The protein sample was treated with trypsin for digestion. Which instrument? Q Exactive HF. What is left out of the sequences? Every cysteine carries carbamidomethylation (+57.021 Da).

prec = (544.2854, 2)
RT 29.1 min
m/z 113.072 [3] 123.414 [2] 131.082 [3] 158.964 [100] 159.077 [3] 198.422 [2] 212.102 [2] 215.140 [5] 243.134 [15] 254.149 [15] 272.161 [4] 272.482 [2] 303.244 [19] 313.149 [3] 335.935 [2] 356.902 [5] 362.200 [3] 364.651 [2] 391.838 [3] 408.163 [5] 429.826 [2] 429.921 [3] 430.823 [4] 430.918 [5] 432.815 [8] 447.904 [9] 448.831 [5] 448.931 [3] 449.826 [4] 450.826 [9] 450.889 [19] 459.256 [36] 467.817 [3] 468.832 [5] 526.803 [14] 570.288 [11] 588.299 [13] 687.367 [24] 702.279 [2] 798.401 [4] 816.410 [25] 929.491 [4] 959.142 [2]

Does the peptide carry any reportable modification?
No, nothing to report.

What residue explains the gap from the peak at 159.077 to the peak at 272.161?
It works out to 113.084, which fits leucine or isoleucine (L/I) (residue mass 113.084).

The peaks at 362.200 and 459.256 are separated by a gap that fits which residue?
It works out to 97.056, which fits proline (P) (residue mass 97.053).

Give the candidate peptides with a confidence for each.
- GTIEVEPNTK 0.99

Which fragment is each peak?
459.26 → y(4)+
816.41 → y(7)+
687.37 → y(6)+
254.15 → b(3)-H2O+
588.30 → y(5)+
570.29 → y(5)-H2O+
798.40 → y(7)-H2O+
272.16 → b(3)+
929.49 → y(8)+
131.08 → a(2)+
313.15 → internal-PNT
159.08 → b(2)+
362.20 → y(3)+

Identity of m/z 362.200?
m/z 362.200, ion y(3)+, the last 3 residues (NTK), charge 1+.

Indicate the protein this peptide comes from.
Photosystem II extrinsic protein O (psbO, P10549), residues 57 to 66.

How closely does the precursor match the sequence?
Compared with the calculated m/z (544.2851), the error amounts to +0.5 ppm.